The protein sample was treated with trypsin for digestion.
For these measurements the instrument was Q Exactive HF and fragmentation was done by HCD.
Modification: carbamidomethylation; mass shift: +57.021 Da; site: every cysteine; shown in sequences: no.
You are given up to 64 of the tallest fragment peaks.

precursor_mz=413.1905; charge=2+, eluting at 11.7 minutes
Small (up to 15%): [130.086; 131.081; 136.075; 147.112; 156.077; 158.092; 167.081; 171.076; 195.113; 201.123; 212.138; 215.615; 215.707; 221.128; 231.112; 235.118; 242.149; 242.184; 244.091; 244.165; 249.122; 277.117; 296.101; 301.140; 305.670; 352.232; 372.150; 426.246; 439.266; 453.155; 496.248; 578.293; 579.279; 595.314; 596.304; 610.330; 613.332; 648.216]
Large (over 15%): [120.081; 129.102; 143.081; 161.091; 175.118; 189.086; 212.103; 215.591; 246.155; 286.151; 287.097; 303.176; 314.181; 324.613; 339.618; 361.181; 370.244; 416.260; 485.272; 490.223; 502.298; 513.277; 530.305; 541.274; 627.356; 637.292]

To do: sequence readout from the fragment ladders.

The precursor's neutral mass is 824.366 Da, given m/z 413.1905 and charge 2+.

y series from the C-terminal end, starting value H2O + H+ (19.018):
y1 175.118: +156.100 = R
y2 246.155: +71.037 = A
y3 361.181: +115.026 = D
y4 490.223: +129.042 = E
y5 637.292: +147.069 = F
Whole peptide (MH+) minus the last y ion: 188.08 = perhaps G + M, or S + T (order unknown)

So far the sequence reads <188.08>FEDAR, with masses in place of the unread parts.

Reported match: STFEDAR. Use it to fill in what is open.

188.08: ST, 188.080 by calculation
Its calculated mass is 824.366 Da, and the precursor gives 824.366.

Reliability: almost certain
Ion assignments: 120.081 imm. F, 158.092 y1-NH3+, 161.091 a2+, 171.076 b2-H2O+, 175.118 y1+, 189.086 b2+, 246.155 y2+, 361.181 y3+, 490.223 y4+, 637.292 y5+